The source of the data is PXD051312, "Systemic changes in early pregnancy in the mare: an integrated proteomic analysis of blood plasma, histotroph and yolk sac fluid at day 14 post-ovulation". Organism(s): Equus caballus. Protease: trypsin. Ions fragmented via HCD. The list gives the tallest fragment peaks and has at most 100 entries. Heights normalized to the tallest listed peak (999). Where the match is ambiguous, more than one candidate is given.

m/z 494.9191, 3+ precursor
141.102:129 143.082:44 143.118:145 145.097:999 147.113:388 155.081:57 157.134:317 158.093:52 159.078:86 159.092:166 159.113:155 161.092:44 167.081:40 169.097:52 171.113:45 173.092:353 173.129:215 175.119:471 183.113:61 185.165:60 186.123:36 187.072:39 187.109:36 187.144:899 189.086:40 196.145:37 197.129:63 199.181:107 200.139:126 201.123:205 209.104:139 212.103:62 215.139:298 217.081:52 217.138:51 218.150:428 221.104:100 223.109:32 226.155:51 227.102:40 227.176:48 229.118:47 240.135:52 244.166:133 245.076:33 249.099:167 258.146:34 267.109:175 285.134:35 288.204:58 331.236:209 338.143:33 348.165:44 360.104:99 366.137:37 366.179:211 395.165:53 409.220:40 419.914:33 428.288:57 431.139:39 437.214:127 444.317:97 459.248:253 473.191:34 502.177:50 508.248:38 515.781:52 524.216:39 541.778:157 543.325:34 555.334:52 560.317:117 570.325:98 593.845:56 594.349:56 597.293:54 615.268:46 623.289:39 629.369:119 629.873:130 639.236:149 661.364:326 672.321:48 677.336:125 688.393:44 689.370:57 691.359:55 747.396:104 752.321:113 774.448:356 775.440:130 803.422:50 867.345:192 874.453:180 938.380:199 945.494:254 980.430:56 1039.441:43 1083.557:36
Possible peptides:
1. TAVEHAADEDILAK | 99%
PTMs: none
Chemical formula: C63H103N17O24
Calculated mass: 1481.7362 Da
Precursor error: -0.5 ppm
Organism: Equus caballus
Fragment matches: a2 145.097, y1 147.113, b2-H2O 155.081, b2 173.092, y2-H2O 200.139, y2-NH3 201.123, y2 218.150, a3 244.166, y3 331.236, internal VEH-H2O 348.165, internal DED 360.104, internal VEH 366.179, internal AVEH 437.214, y4 444.317, internal DEDI 473.191, y10^2 541.778, y11-H2O^2 597.293, y6 688.393, y13^2 691.359, y7 803.422, y8 874.453, y9 945.494, b10 1039.441